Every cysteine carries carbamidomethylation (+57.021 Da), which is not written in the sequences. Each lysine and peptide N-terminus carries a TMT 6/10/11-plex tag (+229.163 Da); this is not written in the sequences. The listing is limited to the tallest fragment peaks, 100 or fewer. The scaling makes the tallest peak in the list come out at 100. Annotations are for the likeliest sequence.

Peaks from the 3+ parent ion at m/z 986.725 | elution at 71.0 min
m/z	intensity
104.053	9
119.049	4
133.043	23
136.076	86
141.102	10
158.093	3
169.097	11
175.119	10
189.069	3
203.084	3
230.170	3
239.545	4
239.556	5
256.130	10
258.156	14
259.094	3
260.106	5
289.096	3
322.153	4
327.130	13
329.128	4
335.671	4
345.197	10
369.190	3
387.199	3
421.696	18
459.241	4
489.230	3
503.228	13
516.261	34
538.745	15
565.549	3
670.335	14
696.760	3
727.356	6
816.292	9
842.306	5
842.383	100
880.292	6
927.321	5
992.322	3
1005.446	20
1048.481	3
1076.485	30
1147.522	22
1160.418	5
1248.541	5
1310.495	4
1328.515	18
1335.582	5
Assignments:
mz,ion
175.119,y1 +R
322.153,y2 +M[Oxidation]
880.292,y6
696.760,y11 2+
345.197,b1 +D
459.241,b3 +GG
516.261,b4 +G
670.335,b6 +PG
727.356,b7 +G
842.383,b8 +D
1005.446,b9 +Y
1076.485,b10 +A
1147.522,b11 +A
1335.582,b13 +MG
158.093,y1-NH3
258.156,y2-CH4SO
387.199,y3-CH4SO
816.292,y6-CH4SO
1160.418,y9-CH4SO
1328.515,y11-CH4SO
141.102,PA-CO internal
169.097,PA internal
189.069,MG internal
203.084,AM internal
256.130,PAS internal
259.094,EE internal
260.106,AMG internal
289.096,GAC internal
327.130,PGGD internal
329.128,ACP internal
104.053,imm. M
133.043,imm. C(cam)
136.076,imm. Y
230.170,whole tag
Proposed sequence: DGGGPGGDYAAMGACPASEQGY[Phospho]EEM[Oxidation]R [almost certain, 98%]
PTMs: phosphorylation on Y22 and oxidation on M25
Chemical formula: C114[13C]4H178N32[15N]O48PS3
Matched intensity: 84%
Bonds covered: 14 of 25
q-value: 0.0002
Neutral mass: 2957.153 Da

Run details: Sampled organism(s): Homo sapiens. Sample conditions: material: epithelial cells; health: HER2-positive breast cancer; extract: phosphotyrosine immunoprecipitation and IMAC phosphopeptide enrichment. Digestion of the proteins employed trypsin. Data were collected with HCD fragmentation on Q Exactive.